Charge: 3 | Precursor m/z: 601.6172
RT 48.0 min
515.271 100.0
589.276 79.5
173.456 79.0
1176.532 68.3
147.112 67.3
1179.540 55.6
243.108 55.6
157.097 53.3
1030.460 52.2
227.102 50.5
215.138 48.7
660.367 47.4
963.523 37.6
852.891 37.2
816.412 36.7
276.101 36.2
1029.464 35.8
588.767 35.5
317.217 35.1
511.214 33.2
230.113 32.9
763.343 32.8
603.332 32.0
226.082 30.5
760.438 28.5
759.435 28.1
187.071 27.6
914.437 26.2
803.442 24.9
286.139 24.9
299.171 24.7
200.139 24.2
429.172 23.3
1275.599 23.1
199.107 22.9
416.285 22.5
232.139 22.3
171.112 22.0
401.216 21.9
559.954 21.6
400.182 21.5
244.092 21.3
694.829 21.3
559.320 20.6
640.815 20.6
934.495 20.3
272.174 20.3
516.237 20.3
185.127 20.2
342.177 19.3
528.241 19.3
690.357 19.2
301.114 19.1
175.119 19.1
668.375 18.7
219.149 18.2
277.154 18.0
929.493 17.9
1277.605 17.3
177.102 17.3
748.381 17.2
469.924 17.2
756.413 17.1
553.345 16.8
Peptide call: VGENQVFDDMDHVAVK
ID confidence: 99%
Not ruled out: -
PTMs: none | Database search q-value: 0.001 | From protein: 4-deoxy-L-threo-5-hexosulose-uronate ketol-isomerase (kduI, Q8X6I8) | Species: Escherichia coli | Peptide ends: one end was not made by the enzyme | Order not fixed by the main ion series: V1-G2, D9-M10, A14-V15
Fragment annotation: y1 = 147.112 | y3 = 317.217 | y4 = 416.285 | y5 = 553.345 | y6 = 668.375 | y8 = 914.437 | y9 = 1029.464 | y10 = 1176.532 | y10++ = 588.767 | y11 = 1275.599 | b2 = 157.097 | b3 = 286.139 | b4 = 400.182 | b5 = 528.241 | b5-NH3 = 511.214 | int. GEN = 301.114 | int. NQV = 342.177 | int. GENQ = 429.172

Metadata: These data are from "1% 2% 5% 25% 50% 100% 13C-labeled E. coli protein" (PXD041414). Sample from Escherichia coli. Enzyme: trypsin. Instrument: Orbitrap Fusion; fragmentation: HCD.